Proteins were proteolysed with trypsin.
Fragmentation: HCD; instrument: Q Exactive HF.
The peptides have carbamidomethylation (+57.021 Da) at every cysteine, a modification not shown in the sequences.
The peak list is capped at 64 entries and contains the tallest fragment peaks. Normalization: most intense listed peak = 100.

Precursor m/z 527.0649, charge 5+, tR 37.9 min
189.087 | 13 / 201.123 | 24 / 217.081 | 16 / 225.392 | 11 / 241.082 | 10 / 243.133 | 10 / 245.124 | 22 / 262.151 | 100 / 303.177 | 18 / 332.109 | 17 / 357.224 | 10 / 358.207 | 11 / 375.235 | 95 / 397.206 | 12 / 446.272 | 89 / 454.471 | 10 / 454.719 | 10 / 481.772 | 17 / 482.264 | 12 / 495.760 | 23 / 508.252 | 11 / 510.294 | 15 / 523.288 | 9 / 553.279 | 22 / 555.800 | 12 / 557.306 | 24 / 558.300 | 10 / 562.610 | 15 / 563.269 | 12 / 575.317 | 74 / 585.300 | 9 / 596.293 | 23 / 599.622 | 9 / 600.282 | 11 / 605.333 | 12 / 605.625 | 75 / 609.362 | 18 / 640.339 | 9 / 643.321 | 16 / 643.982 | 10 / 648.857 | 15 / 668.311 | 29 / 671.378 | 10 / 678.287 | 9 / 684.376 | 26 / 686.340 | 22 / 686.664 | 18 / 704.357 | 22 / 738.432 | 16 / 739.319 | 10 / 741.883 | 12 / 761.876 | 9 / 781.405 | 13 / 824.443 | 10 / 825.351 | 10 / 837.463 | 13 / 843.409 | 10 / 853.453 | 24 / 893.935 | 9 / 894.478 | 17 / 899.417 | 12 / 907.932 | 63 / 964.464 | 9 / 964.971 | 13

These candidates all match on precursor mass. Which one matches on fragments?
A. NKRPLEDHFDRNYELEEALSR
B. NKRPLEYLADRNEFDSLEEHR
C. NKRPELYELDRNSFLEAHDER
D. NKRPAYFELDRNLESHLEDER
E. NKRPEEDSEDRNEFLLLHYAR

The answer is NKRPLEDHFDRNYELEEALSR, option A.

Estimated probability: 0.99
Explained peaks:
- y2, 262.151
- y3, 375.235
- y4, 446.272
- b14+++, 605.625
- y5, 575.317
- b14++, 907.932
- b7, 853.453
- int. LS, 201.123
- y5-H2O, 557.306
- b8++, 495.760
- y2-NH3, 245.124
- b16+++, 686.340
- y6, 704.357
- b6, 738.432
- b15+++, 643.321
- b13+++, 562.610
- b15++ M+1, 964.971
- b14-NH3++, 899.417
- y3-NH3, 358.207
- b12+++, 508.252
- y3-H2O, 357.224
- int. LE, 243.133
- b13++, 843.409
- b15++, 964.464
- b12++, 761.876